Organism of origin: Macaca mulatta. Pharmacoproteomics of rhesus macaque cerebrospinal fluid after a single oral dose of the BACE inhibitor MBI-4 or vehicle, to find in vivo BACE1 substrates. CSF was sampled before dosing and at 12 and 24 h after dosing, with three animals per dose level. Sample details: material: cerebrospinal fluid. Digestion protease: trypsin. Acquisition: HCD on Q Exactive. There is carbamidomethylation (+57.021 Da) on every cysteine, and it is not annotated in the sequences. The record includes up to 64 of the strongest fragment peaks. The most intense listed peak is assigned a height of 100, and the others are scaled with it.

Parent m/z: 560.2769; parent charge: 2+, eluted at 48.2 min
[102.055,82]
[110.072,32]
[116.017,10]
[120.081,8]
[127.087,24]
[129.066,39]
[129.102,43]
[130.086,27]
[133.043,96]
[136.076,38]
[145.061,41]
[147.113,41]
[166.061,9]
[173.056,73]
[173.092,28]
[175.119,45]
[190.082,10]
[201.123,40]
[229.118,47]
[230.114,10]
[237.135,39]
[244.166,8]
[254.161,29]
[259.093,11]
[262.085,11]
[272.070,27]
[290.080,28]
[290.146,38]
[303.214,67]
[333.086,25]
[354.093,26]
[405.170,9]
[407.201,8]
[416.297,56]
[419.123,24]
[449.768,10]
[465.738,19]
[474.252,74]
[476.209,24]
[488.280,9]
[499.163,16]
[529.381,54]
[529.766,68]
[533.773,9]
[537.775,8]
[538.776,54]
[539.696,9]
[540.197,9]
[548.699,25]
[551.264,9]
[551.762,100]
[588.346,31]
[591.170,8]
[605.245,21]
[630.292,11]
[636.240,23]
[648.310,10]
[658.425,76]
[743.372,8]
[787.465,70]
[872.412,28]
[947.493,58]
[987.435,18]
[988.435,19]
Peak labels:
* 147.113 = y1 +K
* 303.214 = y2 +R
* 416.297 = y3 +I
* 529.381 = y4 +I
* 658.425 = y5 +E
* 787.465 = y6 +E
* 947.493 = y7 +C
* 474.252 = y7++
* 173.056 = b1 +(carb)-E
* 333.086 = b2 +C
* 591.170 = b4 +EE
* 129.102 = y1-H2O
* 130.086 = y1-NH3
* 465.738 = y7-NH3++
* 145.061 = a1
* 551.762 = precursor-NH3++
* 419.123 = int(CEE)
* 102.055 = imm E
* 133.043 = imm C(cam)
Interpretation: (carb)-ECEEIIRK 90%
Modified residues: carbamylation on the N-terminus; Formula: C45H78N14O17S; Theoretical neutral mass: 1118.5390 Da; Intensity explained: 51%; Bond coverage: 7 of 7; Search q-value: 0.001